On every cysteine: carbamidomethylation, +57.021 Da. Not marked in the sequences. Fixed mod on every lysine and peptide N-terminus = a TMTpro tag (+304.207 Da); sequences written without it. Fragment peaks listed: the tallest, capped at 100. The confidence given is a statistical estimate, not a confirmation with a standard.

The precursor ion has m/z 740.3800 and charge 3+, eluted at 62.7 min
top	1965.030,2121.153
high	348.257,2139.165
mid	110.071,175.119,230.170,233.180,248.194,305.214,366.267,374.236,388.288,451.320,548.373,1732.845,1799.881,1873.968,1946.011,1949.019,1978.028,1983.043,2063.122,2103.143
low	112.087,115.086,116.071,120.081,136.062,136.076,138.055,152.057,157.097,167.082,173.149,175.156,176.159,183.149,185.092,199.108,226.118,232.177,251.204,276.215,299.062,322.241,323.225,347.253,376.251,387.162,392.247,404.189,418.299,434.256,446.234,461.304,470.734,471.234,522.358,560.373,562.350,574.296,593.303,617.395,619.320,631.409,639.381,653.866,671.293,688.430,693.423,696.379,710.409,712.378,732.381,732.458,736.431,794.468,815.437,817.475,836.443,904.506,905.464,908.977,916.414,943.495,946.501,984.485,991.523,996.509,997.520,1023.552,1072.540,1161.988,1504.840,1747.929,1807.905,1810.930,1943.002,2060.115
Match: S(+79.97)NEKEQLQGLNDR
Conf.: 0.90
Explained intensity: 11%
Bond coverage: 8 of 12
Protein match: Neurofilament medium polypeptide (Nefm, P12839)
Marked peaks:
immonium R-NH3	112.087
y1	175.119
intact tag	305.214
y3-NH3	387.162
y3	404.189
y5	574.296
b6-H3PO4^2+	653.866
b7-H3PO4^2+	710.409
y7	815.437
y8	943.495
y9	1072.540
y10	1504.840
y12	1747.929

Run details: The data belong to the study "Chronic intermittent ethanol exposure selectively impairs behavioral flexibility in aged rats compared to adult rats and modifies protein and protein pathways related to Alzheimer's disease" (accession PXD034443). The origin of the sample is Rattus norvegicus. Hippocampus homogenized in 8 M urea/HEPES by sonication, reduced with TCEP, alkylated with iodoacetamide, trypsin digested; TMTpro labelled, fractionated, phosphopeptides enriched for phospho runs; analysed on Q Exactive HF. Peptides were produced with trypsin as the protease. The measurements were made on Q Exactive HF.